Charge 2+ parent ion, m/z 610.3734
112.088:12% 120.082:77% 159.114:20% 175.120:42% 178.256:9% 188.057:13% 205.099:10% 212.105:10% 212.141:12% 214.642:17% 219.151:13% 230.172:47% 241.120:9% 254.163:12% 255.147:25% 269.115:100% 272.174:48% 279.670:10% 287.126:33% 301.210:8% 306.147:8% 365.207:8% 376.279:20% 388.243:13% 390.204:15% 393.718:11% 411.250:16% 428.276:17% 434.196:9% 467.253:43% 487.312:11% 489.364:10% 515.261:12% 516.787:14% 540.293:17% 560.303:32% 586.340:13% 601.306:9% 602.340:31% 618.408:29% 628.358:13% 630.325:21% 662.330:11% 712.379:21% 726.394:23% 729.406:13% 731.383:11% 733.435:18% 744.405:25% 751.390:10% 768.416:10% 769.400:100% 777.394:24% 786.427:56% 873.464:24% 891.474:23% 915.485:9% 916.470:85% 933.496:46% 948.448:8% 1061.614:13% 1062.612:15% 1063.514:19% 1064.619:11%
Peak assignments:
y1 +K(tmt) 376.279
y2 +I 489.364
y3 +E 618.408
y4 +N(deam) 733.435
b1 +(tmt)-A 301.210
b2 +S 388.243
b3 +V 487.312
b4 +N(deam) 602.340
b5 +E 731.383
cleaved tag 230.172
Proposed peptides:
1. (tmt)-ASVN(deam)EIK(tmt) 85%
Matched intensity: 13%
Backbone bonds with an ion: 6 of 6
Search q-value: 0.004
Protein match: Methionine--tRNA ligase (metG, B8FY31)
Protein positions: 518-524
Organism: Desulfitobacterium hafniense
Measured neutral mass: 1218.732 Da
Order not shown by the fragments: none

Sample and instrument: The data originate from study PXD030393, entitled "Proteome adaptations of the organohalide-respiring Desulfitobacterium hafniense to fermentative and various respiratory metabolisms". Source species: Desulfitobacterium hafniense DCB-2. Experimental condition: strain: DCB-2; material: cells; extract: OFF-Gel peptide fraction; fraction: 01. Protein cleavage by trypsin. Instrument used: Orbitrap Fusion Lumos. Fragmentation used: HCD.